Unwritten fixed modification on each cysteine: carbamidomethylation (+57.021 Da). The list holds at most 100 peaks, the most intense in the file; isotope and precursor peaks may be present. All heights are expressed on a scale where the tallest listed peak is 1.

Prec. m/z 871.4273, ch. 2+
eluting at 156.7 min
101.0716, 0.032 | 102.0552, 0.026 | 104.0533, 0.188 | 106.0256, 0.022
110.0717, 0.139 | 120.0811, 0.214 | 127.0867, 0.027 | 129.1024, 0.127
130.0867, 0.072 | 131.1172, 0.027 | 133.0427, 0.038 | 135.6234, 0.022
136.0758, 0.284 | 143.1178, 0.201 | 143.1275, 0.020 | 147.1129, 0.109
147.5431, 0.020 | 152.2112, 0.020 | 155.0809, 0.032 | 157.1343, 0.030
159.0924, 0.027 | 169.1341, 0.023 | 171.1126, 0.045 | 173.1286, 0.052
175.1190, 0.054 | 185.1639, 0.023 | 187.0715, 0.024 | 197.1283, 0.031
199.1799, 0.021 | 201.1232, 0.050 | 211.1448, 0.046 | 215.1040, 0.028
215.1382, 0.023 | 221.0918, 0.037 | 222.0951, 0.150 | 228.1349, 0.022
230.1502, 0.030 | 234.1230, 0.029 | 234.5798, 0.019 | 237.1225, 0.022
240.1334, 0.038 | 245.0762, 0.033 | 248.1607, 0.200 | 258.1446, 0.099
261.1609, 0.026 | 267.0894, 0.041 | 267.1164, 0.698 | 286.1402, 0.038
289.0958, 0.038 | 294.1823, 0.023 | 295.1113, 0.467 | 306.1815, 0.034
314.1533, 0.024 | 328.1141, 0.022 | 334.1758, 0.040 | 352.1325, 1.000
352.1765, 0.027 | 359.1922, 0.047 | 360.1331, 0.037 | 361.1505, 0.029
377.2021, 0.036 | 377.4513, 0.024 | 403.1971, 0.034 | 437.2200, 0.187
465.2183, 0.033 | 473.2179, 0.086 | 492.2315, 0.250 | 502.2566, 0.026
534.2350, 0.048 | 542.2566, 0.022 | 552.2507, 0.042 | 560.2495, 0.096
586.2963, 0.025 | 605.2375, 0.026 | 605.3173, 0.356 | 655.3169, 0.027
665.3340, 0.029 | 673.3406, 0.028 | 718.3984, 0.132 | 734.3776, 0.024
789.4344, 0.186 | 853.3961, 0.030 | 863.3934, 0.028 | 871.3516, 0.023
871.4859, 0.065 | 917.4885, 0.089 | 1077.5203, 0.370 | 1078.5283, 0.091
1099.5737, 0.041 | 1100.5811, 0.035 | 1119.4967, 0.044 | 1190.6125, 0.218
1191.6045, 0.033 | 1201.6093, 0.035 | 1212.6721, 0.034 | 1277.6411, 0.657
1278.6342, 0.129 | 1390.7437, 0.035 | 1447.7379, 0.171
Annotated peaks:
147.1129 → y1 +K
248.1607 → y2 +T
377.2021 → y3 +E
492.2315 → y4 +D
605.3173 → y5 +L
718.3984 → y6 +I
789.4344 → y7 +A
917.4885 → y8 +Q
1077.5203 → y9 +C
1190.6125 → y10 +L
1277.6411 → y11 +S
1390.7437 → y12 +I
1447.7379 → y13 +G
295.1113 → b2 +MY
352.1325 → b3 +G
465.2183 → b4 +I
552.2507 → b5 +S
665.3340 → b6 +L
129.1024 → y1-H2O
130.0867 → y1-NH3
230.1502 → y2-H2O
359.1922 → y3-H2O
534.2350 → b5-H2O
267.1164 → a2
437.2200 → a4
143.1178 → int. GI-CO
171.1126 → int. GI
173.1286 → int. IS-CO
201.1232 → int. IS
221.0918 → int. YG
240.1334 → int. GIS-H2O
245.0762 → int. DE
258.1446 → int. GIS
289.0958 → int. CQ
334.1758 → int. YGI
360.1331 → int. CQA
473.2179 → int. LCQA
101.0716 → immonium Q
102.0552 → immonium E
104.0533 → immonium M
133.0427 → immonium C(cam)
136.0758 → immonium Y
1078.5283 → y9 M+1
1278.6342 → y11 M+1
Sequence: MYGISLCQAILDETK
Reliability: secure
Other possibilities: none close
Calculated monoisotopic mass: 1740.8426 Da; Precursor error: -1.5 ppm; Share of listed intensity explained: 77%; Source protein: Annexin A1 (ANXA1, P04083); Observed mass: 1740.840 Da

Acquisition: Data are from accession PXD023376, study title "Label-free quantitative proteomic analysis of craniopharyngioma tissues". The sample was taken from Homo sapiens. Frozen tumor tissue digested with trypsin; label-free nanoLC-MS/MS on Ultimate 3000 RSLC with EASY-Spray C18 50 cm column coupled to Q Exactive Plus, data-dependent top-15 HCD acquisition. The proteins were cleaved with trypsin. Instrument: Q Exactive Plus, HCD.